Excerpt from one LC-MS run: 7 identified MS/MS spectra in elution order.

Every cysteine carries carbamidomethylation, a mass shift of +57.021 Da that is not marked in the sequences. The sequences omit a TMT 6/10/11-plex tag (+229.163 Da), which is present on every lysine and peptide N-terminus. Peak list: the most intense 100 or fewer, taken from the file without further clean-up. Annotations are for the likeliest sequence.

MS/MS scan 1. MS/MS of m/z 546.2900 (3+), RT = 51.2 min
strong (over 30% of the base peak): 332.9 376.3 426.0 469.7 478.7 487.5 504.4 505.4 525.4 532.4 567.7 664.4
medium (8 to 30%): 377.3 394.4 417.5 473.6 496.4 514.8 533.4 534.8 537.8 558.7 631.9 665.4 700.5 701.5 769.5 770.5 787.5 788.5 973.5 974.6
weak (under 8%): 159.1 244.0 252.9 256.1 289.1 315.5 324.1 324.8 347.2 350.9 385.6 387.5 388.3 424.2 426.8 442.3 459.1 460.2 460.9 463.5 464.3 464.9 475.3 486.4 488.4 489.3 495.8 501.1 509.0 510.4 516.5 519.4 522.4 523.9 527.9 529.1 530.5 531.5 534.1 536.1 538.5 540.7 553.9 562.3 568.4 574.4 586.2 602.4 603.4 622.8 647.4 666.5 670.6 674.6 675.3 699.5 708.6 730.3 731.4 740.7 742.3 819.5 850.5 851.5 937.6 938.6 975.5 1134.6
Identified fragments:
mz,ion
332.9,y3²⁺
376.3,y1
377.3,y1+i
394.4,b7²⁺
426.0,y4²⁺
469.7,y5²⁺
487.5,b8²⁺
504.4,y2
505.4,y2+i
532.4,b4
533.4,b4+i
567.7,b9²⁺
647.4,y3-NH3
664.4,y3
700.5,b6
769.5,b7-H2O
787.5,b7
850.5,y4
937.6,y5
973.5,b8
Rank 1: SSGAPASWCQK
Probability correct: 99%
Calculated mass: 1635.8445 Da
Backbone bonds with an ion: 6 of 10
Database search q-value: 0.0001
From protein: Probable ATP-dependent RNA helicase DHX40 (DHX40, Q8IX18)

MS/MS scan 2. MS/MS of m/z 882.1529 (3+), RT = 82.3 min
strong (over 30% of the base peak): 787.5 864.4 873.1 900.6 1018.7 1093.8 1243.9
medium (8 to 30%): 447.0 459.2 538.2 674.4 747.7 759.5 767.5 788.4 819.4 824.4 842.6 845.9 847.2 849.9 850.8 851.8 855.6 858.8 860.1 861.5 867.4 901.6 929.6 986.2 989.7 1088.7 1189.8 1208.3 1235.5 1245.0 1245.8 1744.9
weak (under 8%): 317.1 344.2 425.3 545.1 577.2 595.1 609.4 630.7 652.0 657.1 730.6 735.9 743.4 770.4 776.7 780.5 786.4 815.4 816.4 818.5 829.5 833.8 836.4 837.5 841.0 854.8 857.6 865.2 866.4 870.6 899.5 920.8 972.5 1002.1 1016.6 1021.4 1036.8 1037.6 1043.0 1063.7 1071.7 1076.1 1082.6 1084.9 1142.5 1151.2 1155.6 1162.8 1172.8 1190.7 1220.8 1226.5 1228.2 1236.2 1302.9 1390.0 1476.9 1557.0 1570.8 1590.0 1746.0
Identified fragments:
mz,ion
459.2,b2
674.4,b4
747.7,y4
759.5,a5
767.5,y12²⁺
787.5,b5
788.4,b5+i
819.4,b14-H2O²⁺
824.4,y13²⁺
857.6,y5-H2O
873.1,y14²⁺
900.6,b6
901.6,b6+i
929.6,y15²⁺
986.2,y16²⁺
989.7,y6
1071.7,y7-NH3
1088.7,y7
1093.8,y18²⁺
1151.2,y19²⁺
1172.8,y8-NH3
1189.8,y8
1190.7,y8+i
1235.5,b19²⁺
1302.9,y9
1390.0,y10
1476.9,y11
1557.0,b13
1744.9,y14
1746.0,y14+i
Rank 1: NDTNLIPNGSSITVNQTNKR
Probability correct: 99%
Calculated mass: 2643.4346 Da
Backbone bonds with an ion: 15 of 19
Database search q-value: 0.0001
From protein: E3 ISG15--protein ligase HERC5 (HERC5, Q9UII4)

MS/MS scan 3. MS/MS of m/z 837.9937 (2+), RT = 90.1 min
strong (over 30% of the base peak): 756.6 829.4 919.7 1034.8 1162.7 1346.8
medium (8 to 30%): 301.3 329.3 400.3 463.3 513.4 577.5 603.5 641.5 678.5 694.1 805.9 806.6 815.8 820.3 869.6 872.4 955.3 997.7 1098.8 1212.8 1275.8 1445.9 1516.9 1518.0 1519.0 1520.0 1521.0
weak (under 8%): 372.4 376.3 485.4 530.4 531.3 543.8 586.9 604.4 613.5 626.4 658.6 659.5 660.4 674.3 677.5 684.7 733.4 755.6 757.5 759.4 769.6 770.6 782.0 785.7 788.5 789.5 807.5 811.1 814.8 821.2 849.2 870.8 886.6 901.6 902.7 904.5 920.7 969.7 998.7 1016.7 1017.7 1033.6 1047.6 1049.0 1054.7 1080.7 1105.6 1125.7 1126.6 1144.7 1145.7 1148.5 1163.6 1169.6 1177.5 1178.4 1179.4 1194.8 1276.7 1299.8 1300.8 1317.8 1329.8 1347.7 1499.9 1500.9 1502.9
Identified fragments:
mz,ion
301.3,a1
329.3,b1
372.4,a2
376.3,y1
400.3,b2
463.3,y2
485.4,a3
513.4,b3
577.5,y3
613.5,a4
641.5,b4
660.4,y4-H2O
678.5,y4
756.6,b5
757.5,b5+i
788.5,y5-H2O
789.5,y5-NH3
806.6,y5
807.5,y5+i
829.4,prec-H2O²⁺
869.6,b6
901.6,y6-H2O
919.7,y6
920.7,y6+i
969.7,a7
997.7,b7
998.7,b7+i
1016.7,y7-H2O
1034.8,y7
1080.7,b8-H2O
1098.8,b8
1144.7,y8-H2O
1145.7,y8-NH3
1162.7,y8
1163.6,y8+i
1194.8,b9-H2O
1212.8,b9
1275.8,y9
1276.7,y9+i
1299.8,b10
1300.8,b10+i
1329.8,y10-NH3
1346.8,y10
1347.7,y10+i
Rank 1: VALQDLQTNSK
Probability correct: 99%
Calculated mass: 1673.9718 Da
Backbone bonds with an ion: 10 of 10
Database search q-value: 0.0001
From protein: TAF6-like RNA polymerase II p300/CBP-associated factor-associated factor 65 kDa subunit 6L (TAF6L, Q9Y6J9)

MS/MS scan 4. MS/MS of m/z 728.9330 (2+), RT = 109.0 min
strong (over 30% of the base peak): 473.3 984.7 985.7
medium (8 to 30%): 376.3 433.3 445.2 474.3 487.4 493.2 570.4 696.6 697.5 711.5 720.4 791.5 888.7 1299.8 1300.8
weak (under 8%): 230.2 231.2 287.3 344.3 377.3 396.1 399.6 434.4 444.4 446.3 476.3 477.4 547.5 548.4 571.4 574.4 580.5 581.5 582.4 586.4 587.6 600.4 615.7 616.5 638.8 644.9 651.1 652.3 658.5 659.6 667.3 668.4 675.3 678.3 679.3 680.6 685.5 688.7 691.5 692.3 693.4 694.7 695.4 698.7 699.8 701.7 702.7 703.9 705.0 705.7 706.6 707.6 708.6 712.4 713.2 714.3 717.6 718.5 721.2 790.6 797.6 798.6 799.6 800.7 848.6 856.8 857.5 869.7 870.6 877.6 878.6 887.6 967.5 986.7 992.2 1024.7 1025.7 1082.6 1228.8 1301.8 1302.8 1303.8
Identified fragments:
mz,ion
287.3,b1
344.3,b2
376.3,y1
377.3,y1+i
433.3,y2
445.2,a3
473.3,b3
474.3,b3+i
493.2,y7²⁺
570.4,b4
571.4,b4+i
580.5,y3
667.3,b5
790.6,y5
877.6,b7
887.6,y6
984.7,y7
1024.7,b8
Rank 1: GGEPPPLFGK
Probability correct: 99%
Calculated mass: 1455.8491 Da
Backbone bonds with an ion: 8 of 9
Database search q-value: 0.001
From protein: Trinucleotide repeat-containing gene 18 protein (TNRC18, O15417)

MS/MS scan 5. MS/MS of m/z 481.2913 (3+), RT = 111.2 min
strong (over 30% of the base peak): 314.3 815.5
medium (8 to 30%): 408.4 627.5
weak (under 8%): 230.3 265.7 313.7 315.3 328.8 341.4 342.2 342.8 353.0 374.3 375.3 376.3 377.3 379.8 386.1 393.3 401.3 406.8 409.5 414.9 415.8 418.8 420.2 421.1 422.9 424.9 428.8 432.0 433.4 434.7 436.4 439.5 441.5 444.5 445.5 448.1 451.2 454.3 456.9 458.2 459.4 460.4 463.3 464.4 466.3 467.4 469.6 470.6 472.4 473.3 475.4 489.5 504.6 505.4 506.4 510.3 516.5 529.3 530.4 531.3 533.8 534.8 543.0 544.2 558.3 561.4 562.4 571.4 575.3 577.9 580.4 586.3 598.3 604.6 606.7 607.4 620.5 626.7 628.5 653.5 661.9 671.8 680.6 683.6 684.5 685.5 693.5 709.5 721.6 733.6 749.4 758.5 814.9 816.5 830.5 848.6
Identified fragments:
mz,ion
265.7,y3²⁺
314.3,y4²⁺
342.8,b4²⁺
376.3,y1
377.3,y1+i
379.8,y5²⁺
408.4,b5²⁺
456.9,b6²⁺
530.4,y3
531.3,y3+i
627.5,y4
628.5,y4+i
684.5,b4
685.5,b4+i
815.5,b5
816.5,b5+i
Rank 1: INNLMPPGK
Probability correct: 99%
Calculated mass: 1440.8529 Da
Backbone bonds with an ion: 4 of 8
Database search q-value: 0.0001
From protein: Arginine-hydroxylase NDUFAF5, mitochondrial (NDUFAF5, Q5TEU4)

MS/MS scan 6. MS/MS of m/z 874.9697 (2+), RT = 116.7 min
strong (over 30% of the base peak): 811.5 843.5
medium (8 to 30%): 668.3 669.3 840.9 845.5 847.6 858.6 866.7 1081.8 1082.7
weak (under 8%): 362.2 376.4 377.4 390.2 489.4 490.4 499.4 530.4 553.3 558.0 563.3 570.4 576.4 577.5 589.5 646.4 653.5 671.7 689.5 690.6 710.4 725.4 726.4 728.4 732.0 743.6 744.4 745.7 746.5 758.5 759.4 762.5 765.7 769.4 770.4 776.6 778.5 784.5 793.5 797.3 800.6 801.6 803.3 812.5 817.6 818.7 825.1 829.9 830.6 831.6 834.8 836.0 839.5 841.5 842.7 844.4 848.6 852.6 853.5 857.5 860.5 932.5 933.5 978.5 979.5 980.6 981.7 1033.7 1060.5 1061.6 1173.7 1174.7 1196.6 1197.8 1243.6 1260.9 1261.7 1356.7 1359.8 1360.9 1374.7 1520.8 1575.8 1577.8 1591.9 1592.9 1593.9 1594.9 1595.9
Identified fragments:
mz,ion
376.4,y1
377.4,y1+i
390.2,b1
489.4,y2
576.4,y3
577.5,y3+i
668.3,b3
689.5,y4
769.4,b4
817.6,y5
1060.5,b6
1081.8,y7
1173.7,b7
1356.7,b9-NH3
Rank 1: CYDTYQLSLK
Probability correct: 99%
Calculated mass: 1747.9221 Da
Backbone bonds with an ion: 8 of 9
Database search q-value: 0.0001
From protein: Nucleolar protein 10 (NOL10, Q9BSC4)

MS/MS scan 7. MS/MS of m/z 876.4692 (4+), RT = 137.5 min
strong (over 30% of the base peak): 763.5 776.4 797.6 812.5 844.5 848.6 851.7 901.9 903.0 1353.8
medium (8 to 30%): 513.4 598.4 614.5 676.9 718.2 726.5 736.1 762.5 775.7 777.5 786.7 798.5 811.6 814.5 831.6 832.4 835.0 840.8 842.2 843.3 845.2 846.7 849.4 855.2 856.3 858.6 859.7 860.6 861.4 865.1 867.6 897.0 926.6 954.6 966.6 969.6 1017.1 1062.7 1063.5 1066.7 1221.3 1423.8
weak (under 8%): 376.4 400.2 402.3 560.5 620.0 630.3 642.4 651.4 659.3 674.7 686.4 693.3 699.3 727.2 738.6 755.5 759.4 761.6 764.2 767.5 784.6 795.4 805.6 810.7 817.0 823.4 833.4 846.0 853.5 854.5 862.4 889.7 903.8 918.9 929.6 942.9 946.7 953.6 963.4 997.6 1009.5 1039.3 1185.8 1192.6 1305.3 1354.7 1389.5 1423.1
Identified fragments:
mz,ion
400.2,y4
402.3,b2
598.4,b4
726.5,b5
797.6,b6
851.7,y16²⁺
901.9,y17²⁺ or b16²⁺
903.0,y26³⁺
926.6,y27³⁺
954.6,y9-H2O
966.6,y18²⁺
969.6,y28³⁺
1017.1,y19²⁺
1062.7,b9
1063.5,b9+i
1066.7,y20²⁺
1221.3,y23²⁺
1305.3,y25²⁺
1353.8,y26²⁺
1389.5,y27²⁺
Rank 1: TAPVQAPPAPVIVTETPEPAM[Oxidation]TSGVYRPPGAR
Probability correct: 90%
Calculated mass: 3501.8493 Da
Backbone bonds with an ion: 11 of 31
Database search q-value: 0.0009
From protein: Protein CDV3 homolog (CDV3, Q9UKY7)

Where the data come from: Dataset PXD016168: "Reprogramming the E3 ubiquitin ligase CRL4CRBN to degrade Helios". Sample origin: Homo sapiens. Sample conditions: run type: fraction series; strain: Jurkat; material: cells; health: T-cell acute lymphoblastic leukemia cell line; time: 4 hours; tmt channels: vehicle (DMSO) x3, ALV1 1 µM, ALV2 1 µM; fraction: 19. The enzyme used for digestion was trypsin. Instrument = Orbitrap Fusion Lumos; fragmentation = CID. Expect fragment mass errors of up to 0.5 m/z.